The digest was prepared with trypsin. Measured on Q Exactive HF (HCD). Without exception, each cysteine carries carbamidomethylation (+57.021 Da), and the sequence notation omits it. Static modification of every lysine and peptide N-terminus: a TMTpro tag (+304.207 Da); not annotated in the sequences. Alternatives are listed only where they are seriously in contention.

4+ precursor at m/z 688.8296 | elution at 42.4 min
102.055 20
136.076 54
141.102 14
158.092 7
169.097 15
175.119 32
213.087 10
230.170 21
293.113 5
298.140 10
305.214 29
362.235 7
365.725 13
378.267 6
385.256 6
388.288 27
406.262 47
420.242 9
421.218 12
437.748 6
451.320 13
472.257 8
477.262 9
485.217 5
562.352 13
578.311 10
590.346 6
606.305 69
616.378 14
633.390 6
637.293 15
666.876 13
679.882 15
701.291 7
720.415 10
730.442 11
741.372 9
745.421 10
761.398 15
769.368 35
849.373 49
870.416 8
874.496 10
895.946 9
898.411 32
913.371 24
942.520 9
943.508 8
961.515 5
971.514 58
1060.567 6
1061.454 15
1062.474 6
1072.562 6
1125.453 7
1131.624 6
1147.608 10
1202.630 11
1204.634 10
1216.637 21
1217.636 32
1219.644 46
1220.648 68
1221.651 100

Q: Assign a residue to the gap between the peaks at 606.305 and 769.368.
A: The distance between the peaks is 163.063, which fits the residue mass of tyrosine (Y), 163.063.

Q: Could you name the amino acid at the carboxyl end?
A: The residue is arginine (R).

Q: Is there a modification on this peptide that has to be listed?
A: Yes, the peptide bears oxidation on M17.

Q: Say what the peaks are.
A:
175.119  y1 +R
485.217  y3 +YM[Oxidation]
701.291  y5 +TD
913.371  y7 +PD
1125.453  y9 +PD
420.242  b1 +D
477.262  b2 +G
606.305  b3 +E
769.368  b4 +Y
898.411  b5 +E
158.092  y1-17
421.218  y3-64
637.293  y5-64
849.373  y7-64
1061.454  y9-64
870.416  y12-18(2+)
578.311  a3
741.372  a4
298.140  internal-EPA
633.390  internal-AEK
730.442  internal-PAEK
942.520  internal-PAEKPD
102.055  immonium E
136.076  immonium Y
305.214  intact tag

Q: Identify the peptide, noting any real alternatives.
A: DGEYEPAEKPDPDTDYM[Oxidation]R
Estimated probability: 0.99
Further peaks fit a co-eluting peptide: TPEEISVAAR [z=2] - y6 616.378, y7 745.421, b4 761.398, b6 961.515, y9 971.514, b8 1131.624